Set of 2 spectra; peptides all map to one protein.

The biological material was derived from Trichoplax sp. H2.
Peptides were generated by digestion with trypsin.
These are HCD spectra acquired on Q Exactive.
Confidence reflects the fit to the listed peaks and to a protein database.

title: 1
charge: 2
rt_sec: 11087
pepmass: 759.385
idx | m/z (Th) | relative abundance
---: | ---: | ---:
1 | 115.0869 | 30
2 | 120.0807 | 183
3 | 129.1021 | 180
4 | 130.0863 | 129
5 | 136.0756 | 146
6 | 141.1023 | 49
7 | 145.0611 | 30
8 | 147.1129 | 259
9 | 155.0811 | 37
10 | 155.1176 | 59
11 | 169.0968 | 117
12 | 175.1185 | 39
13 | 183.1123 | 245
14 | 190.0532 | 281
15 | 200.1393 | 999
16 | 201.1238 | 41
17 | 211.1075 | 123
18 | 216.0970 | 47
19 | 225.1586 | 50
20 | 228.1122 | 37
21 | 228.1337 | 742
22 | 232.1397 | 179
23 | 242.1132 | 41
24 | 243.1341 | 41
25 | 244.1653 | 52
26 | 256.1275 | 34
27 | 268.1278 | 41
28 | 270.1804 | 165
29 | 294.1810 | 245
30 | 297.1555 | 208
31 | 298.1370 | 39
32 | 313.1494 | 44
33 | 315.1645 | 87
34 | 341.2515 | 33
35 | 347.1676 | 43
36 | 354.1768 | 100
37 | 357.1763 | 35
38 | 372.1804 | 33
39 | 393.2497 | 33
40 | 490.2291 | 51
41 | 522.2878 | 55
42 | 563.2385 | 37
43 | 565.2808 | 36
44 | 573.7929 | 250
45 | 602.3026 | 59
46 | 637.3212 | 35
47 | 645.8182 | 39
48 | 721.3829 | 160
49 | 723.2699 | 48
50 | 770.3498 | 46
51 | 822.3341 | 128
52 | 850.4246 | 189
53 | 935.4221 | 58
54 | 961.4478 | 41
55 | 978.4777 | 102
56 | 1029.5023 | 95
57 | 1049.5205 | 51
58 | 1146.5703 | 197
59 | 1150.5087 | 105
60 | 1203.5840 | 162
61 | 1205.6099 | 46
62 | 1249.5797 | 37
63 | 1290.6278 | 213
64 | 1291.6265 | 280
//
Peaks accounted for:
  147.1129 y1 +K
  294.1810 y2 +F
  393.2497 y3 +V
  522.2878 y4 +E
  721.3829 y6 +AQ
  850.4246 y7 +E
  978.4777 y8 +Q
  1049.5205 y9 +A
  1146.5703 y10 +P
  573.7929 y10++
  1203.5840 y11 +G
  602.3026 y11++
  1290.6278 y12 +S
  645.8182 y12++
  228.1337 b2 +NL
  315.1645 b3 +S
  372.1804 b4 +G
  129.1021 y1-H2O
  130.0863 y1-NH3
  961.4478 y8-NH3
  565.2808 y10-NH3++
  211.1075 b2-NH3
  297.1555 b3-H2O
  298.1370 b3-NH3
  354.1768 b4-H2O
  200.1393 a2
  141.1023 int PA-CO
  145.0611 int SG
  155.0811 int GP
  169.0968 int PA
  183.1123 int LS-H2O
  201.1238 int LS
  242.1132 int SGP
  313.1494 int SGPA
  357.1763 int QEV
  120.0807 imm. F
  1291.6265 y12 M+1
ID: NLSGPAQEAQEVFK
P(correct): 0.99
Lower-ranked matches: none

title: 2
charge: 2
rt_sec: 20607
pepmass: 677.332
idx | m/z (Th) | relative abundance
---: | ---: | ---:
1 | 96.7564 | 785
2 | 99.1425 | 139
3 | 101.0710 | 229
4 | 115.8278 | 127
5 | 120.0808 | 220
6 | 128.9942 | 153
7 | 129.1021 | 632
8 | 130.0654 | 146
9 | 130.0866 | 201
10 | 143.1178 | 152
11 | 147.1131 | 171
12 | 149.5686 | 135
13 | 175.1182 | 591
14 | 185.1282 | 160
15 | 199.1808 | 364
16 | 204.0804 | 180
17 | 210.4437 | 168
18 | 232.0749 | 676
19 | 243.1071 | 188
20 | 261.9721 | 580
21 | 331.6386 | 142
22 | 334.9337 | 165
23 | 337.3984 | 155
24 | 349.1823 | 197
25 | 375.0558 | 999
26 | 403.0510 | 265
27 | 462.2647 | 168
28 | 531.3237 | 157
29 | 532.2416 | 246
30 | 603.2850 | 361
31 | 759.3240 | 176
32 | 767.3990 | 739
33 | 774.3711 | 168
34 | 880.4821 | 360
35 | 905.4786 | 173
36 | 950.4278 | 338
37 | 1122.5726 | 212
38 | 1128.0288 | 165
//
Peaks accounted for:
  175.1182 y1 +R
  349.1823 y3 +SS
  462.2647 y4 +L
  767.3990 y7 +GTF
  880.4821 y8 +L
  1122.5726 y10 +NQ
  232.0749 b2 +AC(cam)
  204.0804 a2
  101.0710 imm. Q
  120.0808 imm. F
ID: AC(cam)NQLGTFLSSR
P(correct): 0.99
Lower-ranked matches: none

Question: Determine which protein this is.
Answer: AP-2 complex subunit alpha (TRIADDRAFT_19420, B3RL03, Trichoplax adhaerens).

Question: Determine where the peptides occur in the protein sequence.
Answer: ACNQLGTFLSSR (329-340), NLSGPAQEAQEVFK (836-849).

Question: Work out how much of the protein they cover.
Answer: The peptides include 26 of the 932 residues of the protein (3%).